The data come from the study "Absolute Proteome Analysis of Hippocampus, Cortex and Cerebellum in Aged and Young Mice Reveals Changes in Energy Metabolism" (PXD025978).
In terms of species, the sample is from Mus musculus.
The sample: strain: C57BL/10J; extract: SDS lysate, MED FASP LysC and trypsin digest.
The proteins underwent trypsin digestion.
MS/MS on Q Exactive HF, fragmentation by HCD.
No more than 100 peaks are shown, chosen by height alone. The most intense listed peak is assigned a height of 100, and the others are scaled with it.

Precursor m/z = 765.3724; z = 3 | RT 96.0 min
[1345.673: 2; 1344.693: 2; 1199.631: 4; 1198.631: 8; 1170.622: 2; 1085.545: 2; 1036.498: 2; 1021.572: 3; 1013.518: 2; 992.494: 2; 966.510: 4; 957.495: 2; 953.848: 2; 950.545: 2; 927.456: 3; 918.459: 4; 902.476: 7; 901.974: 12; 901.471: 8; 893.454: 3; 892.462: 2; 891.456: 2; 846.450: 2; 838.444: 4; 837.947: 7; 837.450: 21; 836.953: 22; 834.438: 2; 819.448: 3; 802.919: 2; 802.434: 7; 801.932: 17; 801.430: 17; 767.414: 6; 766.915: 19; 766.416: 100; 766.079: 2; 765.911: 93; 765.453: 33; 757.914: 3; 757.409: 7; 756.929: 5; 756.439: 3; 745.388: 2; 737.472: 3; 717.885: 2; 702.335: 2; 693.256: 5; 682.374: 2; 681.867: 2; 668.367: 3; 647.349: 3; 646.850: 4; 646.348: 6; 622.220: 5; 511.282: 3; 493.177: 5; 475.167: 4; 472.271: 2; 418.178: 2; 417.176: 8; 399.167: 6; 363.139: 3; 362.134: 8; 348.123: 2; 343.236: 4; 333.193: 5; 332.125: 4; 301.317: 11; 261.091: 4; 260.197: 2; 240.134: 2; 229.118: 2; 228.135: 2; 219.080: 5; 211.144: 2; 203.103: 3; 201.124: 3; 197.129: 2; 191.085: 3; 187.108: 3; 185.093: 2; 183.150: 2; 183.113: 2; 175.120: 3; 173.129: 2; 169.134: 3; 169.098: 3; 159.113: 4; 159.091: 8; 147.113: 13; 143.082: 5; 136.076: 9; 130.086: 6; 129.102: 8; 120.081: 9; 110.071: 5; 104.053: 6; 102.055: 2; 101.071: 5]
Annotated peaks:
| m/z | ion |
|---|---|
| 101.071 | imm(Q) |
| 102.055 | imm(E) |
| 104.053 | imm(M) |
| 120.081 | imm(F) |
| 136.076 | imm(Y) |
| 175.120 | y1 |
| 240.134 | internal-AAP |
| 332.125 | internal-MEA |
| 348.123 | internal-SME |
| 362.134 | b3 |
| 363.139 | b3 13C |
| 475.167 | b4-H2O |
| 493.177 | b4 |
| 622.220 | b5 |
| 646.348 | y11^2 |
| 646.850 | y11^2 13C |
| 647.349 | y11^2 13C2 |
| 681.867 | y12^2 |
| 682.374 | y12^2 13C |
| 693.256 | b6 |
| 702.335 | b13^2 |
| 757.409 | y14-NH3^2 |
| 757.914 | y14-NH3^2 13C |
| 801.430 | y15^2 |
| 801.932 | y15^2 13C |
| 802.434 | y15^2 13C2 |
| 836.953 | y16^2 |
| 837.450 | y16^2 13C |
| 837.947 | y16^2 13C2 |
| 838.444 | y16^2 13C3 |
| 891.456 | y8 |
| 892.462 | y8 13C |
| 901.471 | y17^2 |
| 901.974 | y17^2 13C |
| 902.476 | y17^2 13C2 |
Leading candidate: (pyro)-QYSMEAAPAAPFRPSQGFLSR
Reliability: 0.90
Runners-up: none found
Modified residues: cyclisation to pyroglutamate on the N-terminus | Chemical formula: C103H152N28O30S | Explained intensity: 33% | Backbone bonds with an ion: 8 of 20 | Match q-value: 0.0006